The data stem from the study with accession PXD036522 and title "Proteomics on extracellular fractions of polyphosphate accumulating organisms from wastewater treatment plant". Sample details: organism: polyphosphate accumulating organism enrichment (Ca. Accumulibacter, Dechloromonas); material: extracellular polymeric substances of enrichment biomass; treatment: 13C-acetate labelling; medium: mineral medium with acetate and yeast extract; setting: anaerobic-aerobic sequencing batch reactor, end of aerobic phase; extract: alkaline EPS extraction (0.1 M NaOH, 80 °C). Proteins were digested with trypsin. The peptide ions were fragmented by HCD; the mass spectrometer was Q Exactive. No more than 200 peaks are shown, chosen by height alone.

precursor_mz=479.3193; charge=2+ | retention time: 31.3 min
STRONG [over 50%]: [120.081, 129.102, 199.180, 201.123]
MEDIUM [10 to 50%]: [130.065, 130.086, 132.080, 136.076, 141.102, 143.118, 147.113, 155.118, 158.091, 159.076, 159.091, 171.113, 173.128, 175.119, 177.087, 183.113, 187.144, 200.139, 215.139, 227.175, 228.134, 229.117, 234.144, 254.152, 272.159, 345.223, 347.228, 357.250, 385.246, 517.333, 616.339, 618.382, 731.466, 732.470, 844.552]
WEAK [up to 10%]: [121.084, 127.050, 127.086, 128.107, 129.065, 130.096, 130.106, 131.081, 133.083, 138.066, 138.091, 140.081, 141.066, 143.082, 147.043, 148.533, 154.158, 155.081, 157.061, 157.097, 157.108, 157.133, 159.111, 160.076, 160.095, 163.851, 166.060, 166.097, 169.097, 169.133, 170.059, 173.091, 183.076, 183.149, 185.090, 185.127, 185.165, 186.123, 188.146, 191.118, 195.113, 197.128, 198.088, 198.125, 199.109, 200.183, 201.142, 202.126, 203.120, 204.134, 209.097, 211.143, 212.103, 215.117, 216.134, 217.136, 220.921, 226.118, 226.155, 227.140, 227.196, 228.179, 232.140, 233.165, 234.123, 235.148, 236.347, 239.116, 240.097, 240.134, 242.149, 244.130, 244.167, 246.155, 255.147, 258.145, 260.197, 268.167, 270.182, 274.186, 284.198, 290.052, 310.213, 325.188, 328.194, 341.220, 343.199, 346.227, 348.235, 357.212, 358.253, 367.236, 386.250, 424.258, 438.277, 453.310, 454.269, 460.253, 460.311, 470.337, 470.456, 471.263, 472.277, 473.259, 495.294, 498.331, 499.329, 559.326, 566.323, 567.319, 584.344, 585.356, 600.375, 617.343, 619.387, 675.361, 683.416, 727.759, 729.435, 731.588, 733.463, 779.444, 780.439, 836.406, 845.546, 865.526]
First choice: ILITGLLSK (99%)
Modified residues: none | Molecular formula: C45H84N10O12 | Monoisotopic mass: 956.6270 Da | Mass error: -3.1 ppm | Cleavages seen: 8 of 8
Marked peaks:
y1-H2O 129.102
y1-NH3 130.086
y1 147.113
a2 199.180
a2 isotope 200.183
y2-H2O 216.134
b2 227.175
b2 isotope 228.179
y2 234.144
y2 isotope 235.148
internal ITG-H2O 254.152
internal ITG 272.159
internal GLL 284.198
y3 347.228
y3 isotope 348.235
internal LITG 385.246
internal LITG isotope 386.250
y4 460.311
b5 498.331
y5 517.333
y6-H2O 600.375
y6 618.382
y6 isotope 619.387
y7 731.466
y7 isotope 732.470
y8 844.552